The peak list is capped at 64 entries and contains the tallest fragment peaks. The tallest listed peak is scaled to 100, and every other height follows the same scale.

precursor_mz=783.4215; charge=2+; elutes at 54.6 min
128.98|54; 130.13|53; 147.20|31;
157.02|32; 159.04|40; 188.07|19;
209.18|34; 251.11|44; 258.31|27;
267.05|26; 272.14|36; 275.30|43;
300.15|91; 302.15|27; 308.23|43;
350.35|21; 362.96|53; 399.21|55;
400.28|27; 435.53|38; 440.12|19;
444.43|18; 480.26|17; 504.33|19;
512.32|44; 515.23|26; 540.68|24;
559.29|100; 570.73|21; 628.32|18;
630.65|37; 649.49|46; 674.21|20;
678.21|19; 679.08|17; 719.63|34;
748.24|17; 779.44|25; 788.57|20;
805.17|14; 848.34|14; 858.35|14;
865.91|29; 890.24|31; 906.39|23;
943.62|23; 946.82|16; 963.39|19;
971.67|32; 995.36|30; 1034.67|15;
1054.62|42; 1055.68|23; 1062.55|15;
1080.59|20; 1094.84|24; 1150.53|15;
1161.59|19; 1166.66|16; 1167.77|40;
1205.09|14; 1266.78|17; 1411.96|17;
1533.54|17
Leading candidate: [Delta:H(2)C(2)]-LC[Carbamidomethyl]VLHEKTPVSEK [90%]
PTMs: an acetaldehyde adduct on the N-terminus and carbamidomethylation on C2; Theoretical neutral mass: 1564.8283 Da; Protein match: Albumin (ALB, P02769); Residues: 483-495; Protein's organism: Bos taurus; Stretches of unproven order: L1-C2, P9-E12
Explained peaks: 147.20 is y(1), 559.29 is y(5), 788.57 is y(7), 1054.62 is y(9), 1167.77 is y(10), 1266.78 is y(11), 300.15 is b(2), 399.21 is b(3), 512.32 is b(4), 649.49 is b(5), 906.39 is b(7), 504.33 is b(8)(2+), 272.14 is a(2), 1055.68 is y(9) iso1

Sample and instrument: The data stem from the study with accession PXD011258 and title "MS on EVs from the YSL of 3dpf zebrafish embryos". This one is from Danio rerio. Protein cleavage by trypsin. The spectra come from LTQ Orbitrap, and fragmentation was by HCD. Fragments were measured at unit resolution, so match them within 0.5 m/z.